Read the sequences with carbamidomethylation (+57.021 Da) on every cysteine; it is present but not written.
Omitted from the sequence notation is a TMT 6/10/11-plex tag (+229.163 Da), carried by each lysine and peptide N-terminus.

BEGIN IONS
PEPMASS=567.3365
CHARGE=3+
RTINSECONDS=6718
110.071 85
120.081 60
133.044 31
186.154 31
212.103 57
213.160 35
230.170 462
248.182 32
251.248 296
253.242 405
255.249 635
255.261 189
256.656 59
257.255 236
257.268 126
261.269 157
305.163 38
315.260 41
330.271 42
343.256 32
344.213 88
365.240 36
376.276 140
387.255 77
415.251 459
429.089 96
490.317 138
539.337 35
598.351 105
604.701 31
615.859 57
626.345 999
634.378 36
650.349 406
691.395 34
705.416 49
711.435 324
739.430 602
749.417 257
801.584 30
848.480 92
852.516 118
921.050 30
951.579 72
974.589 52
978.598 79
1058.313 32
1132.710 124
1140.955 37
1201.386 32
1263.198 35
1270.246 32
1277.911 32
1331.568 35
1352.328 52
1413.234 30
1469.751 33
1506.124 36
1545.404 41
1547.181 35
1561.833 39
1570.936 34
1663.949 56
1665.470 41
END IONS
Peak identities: 376.276 is y1 +K | 490.317 is y2 +N | 650.349 is y3 +C | 749.417 is y4 +V | 848.480 is y5 +V | 344.213 is b1 +N | 415.251 is b2 +A | 626.345 is b4 +PN | 739.430 is b5 +L | 852.516 is b6 +L | 951.579 is b7 +V | 387.255 is a2 | 598.351 is a4 | 711.435 is a5 | 212.103 is PN internal | 213.160 is LV internal | 133.044 is C(cam) immonium | 230.170 is tag ion
Rank 1: NAPNLLVVCNK
Match confidence: high
Intensity explained: 54%; Bonds covered: 9 of 10; Protein match: Signal recognition particle receptor subunit beta (A0A3Q2CDM0); Position in protein: 167-177; Measured neutral mass: 1698.988 Da; Stretches of unproven order: P3-N4

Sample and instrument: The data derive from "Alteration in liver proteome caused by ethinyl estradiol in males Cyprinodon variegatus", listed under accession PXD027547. Sampled organism(s): Cyprinodon variegatus. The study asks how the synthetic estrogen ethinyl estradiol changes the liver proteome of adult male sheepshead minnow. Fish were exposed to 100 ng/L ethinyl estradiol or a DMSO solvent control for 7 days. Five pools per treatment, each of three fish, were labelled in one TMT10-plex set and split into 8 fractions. The sample: run type: fraction series; material: liver; sex: male; TMT mix: 5 ethinyl estradiol 100 ng/L pools and 5 solvent control (DMSO) pools; time: 7 days exposure. The protease used was trypsin. The measurements were made on LTQ Orbitrap Elite.